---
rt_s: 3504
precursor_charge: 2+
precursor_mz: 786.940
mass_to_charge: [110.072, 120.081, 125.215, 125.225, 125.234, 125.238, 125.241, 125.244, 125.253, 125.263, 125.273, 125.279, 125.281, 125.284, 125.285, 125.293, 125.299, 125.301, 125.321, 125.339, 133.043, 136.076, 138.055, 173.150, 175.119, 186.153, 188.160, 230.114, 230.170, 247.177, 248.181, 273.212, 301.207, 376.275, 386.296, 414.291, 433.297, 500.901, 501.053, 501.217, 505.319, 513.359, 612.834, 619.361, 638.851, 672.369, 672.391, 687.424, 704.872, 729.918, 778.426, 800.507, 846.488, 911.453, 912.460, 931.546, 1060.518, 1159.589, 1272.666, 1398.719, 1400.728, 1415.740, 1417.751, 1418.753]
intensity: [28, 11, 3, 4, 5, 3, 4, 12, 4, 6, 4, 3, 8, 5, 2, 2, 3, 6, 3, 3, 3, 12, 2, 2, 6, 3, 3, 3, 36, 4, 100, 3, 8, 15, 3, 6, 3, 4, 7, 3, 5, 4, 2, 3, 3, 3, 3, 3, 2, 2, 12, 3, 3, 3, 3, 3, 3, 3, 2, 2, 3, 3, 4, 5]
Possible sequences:
1) [TMT6plex]-AIVSSLMQQRPN - fairly high, 85%
2) something unlisted - very low, 15%
Matched intensity: 22%
Cleavages seen: 7 of 11
From protein: SEC24 homolog D, COPII coat complex component (SEC24D, A0A8C5BVG3)
Protein's organism: Gadus morhua
Precursor neutral mass: 1571.865 Da
Peptide ends: one end was not made by the enzyme
Order taken from the database: Q8-R10, P11-N12
Peak assignments:
cleaved tag: 230.170
precursor-NH3 2+: 778.426
b(1): 301.207
b(2): 414.291
b(3): 513.359
y(9): 1060.518
y(10): 1159.589
b(6): 800.507
y(2): 230.114
b(7): 931.546
b(5): 687.424
a(2): 386.296
b(10) 2+: 672.391
a(1): 273.212
y(11): 1272.666

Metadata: The sample was sourced from Gadus morhua. The sample: material: liver. The digestion used trypsin. Setup: Q Exactive, HCD.